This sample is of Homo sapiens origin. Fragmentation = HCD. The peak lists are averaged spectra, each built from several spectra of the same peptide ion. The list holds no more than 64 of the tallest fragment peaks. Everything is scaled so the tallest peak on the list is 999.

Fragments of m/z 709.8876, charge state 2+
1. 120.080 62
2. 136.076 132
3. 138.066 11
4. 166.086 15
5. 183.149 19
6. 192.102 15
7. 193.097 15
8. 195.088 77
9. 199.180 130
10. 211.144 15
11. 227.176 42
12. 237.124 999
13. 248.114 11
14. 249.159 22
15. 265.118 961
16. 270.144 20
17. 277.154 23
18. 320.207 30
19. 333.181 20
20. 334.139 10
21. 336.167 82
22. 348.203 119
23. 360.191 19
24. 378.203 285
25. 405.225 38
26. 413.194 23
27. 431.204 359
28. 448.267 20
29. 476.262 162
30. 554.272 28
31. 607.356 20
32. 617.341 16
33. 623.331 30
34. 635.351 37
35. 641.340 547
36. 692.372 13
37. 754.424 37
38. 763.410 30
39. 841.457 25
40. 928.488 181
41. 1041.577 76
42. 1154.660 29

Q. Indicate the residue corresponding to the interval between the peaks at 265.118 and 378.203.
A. They sit 113.085 apart, and that matches leucine or isoleucine (L/I) (residue mass 113.084).

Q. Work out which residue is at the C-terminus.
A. Phenylalanine, written F.

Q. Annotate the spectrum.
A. y1 = 166.086, y2 = 237.124, y4 = 431.204, y6 = 641.340, y7 = 754.424, y8 = 841.457, y9 = 928.488, y10 = 1041.577, y11 = 1154.660, b2 = 265.118, b3 = 378.203, y4-18 = 413.194, b3-18 = 360.191, int. IP-28 = 183.149, int. HG = 195.088, int. LI-28 = 199.180, int. IP = 211.144, int. LI = 227.176, int. YL-28 = 249.159, int. YL = 277.154, int. PLH = 348.203, int. PLHG = 405.225, int. PLHGA = 476.262, immonium F = 120.080, immonium Y = 136.076

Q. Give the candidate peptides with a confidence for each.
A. TYLISSIPLHGAF - 99%

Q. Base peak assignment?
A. m/z 237.124 is y2: the last 2 residues (AF), charge 1+.